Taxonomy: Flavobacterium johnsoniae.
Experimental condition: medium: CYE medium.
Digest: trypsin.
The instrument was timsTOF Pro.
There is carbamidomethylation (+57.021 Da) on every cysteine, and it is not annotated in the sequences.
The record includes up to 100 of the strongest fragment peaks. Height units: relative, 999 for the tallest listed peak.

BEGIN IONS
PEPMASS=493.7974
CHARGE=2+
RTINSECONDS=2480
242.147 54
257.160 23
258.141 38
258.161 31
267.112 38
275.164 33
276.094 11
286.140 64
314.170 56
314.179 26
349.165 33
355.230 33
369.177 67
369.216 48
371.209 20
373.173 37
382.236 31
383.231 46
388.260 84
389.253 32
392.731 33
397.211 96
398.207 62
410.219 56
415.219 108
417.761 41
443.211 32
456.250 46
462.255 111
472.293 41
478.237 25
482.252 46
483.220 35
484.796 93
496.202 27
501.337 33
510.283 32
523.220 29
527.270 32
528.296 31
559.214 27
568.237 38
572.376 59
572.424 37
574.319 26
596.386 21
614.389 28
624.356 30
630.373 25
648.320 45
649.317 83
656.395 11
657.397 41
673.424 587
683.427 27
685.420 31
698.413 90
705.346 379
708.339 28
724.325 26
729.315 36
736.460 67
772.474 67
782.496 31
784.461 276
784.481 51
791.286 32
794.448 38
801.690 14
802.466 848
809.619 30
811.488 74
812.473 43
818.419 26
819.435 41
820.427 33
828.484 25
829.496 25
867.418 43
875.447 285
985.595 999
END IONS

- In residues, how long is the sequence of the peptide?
  Residue count: 9.

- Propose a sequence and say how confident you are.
  AIETAILQK (very high)

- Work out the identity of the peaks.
  257.160 = y(2)-H2O+, 314.170 = b(3)+, 388.260 = y(3)+, 392.731 = y(7)-H2O++, 397.211 = b(4)-H2O+, 415.219 = b(4)+, 484.796 = prec-H2O++, 501.337 = y(4)+, 572.376 = y(5)+, 656.395 = y(6)-NH3+, 673.424 = y(6)+, 784.461 = y(7)-H2O+, 802.466 = y(7)+
Likely also present: IGLGADLSDK, charge 2, m/z 494.77; its peaks: 462.255 = y(4)+, 648.320 = y(6)+, 705.346 = y(7)+, 818.419 = y(8)+, 875.447 = y(9)+